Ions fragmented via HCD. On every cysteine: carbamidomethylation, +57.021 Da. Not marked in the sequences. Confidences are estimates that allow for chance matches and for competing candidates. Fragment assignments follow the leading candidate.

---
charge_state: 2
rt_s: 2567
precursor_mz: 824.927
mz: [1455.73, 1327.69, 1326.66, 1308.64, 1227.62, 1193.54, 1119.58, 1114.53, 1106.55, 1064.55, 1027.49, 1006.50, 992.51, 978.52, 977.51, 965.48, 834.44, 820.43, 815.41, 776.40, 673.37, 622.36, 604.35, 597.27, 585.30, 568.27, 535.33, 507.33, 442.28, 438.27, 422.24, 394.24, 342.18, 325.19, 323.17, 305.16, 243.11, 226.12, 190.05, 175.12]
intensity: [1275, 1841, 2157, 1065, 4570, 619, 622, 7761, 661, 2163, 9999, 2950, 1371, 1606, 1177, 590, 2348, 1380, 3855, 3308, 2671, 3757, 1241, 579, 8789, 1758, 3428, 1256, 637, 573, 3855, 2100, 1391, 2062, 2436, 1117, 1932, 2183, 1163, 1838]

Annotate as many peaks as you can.
ion	m/z
y1+	175.12
y5+	585.30
y7+	815.41
y9+	1027.49
y10+	1114.53
y11+	1227.62
y14++	776.40
b3+	323.17
b4+	422.24
b5+	535.33
b6+	622.36
b8+	834.44
b9+	965.48
b10+	1064.55
y5-NH3+	568.27
b3-H2O+	305.16
b6-H2O+	604.35
b13-H2O+	1327.69
a4+	394.24
a5+	507.33
int PQ	226.12
int PQV	325.19
int PQVL	438.27

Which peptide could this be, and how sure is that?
{"PPQVLSPDMVPPSER": "firm"}

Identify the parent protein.
Epidermal growth factor receptor substrate 15-like 1 (EPS15L1, Q9UBC2), residues 350 to 364.

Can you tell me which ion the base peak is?
The annotation at m/z 1027.49 is y9+, which stands for the last 9 residues (PDMVPPSER), charge 1+.